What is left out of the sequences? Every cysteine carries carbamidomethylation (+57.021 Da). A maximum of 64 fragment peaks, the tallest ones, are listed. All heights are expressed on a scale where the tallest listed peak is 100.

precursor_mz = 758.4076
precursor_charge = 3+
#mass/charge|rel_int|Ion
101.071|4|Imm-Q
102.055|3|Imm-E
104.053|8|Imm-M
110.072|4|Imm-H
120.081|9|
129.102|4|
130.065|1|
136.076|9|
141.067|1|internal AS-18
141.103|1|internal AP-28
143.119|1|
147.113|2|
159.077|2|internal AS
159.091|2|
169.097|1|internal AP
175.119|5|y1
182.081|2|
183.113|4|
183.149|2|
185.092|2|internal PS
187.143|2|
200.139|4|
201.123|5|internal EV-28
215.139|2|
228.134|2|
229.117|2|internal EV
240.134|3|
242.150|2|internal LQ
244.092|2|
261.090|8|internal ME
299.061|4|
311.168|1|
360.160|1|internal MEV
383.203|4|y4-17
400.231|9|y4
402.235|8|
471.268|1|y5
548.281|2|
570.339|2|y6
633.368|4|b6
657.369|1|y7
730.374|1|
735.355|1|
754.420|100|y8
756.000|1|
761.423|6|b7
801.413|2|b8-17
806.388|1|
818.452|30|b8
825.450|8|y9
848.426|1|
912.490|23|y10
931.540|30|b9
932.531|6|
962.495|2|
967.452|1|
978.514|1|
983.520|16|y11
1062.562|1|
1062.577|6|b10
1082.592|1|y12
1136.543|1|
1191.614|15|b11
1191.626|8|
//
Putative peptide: HTAPLLQGLMEVASAPSVAPGAR [0.99]
Modifications: none
Molecular formula: C99H165N29O30S
Explained intensity: 77%
Source protein: TOG domain-containing protein (Tb11.01.7010, Q381P8)
Position in protein: 248-270
Observed mass: 2272.201 Da
Stretches of unproven order: H1-L6, P20-A22

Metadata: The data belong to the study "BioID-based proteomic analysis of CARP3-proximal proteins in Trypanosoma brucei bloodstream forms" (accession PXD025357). Material from Trypanosoma brucei was analysed. Sample details: material: cells; time: bloodstream form. Digestion enzyme: trypsin. For these measurements the instrument was Q Exactive. These are deconvoluted peaks, so an ion of higher charge, the precursor included, can appear at its 1+ m/z.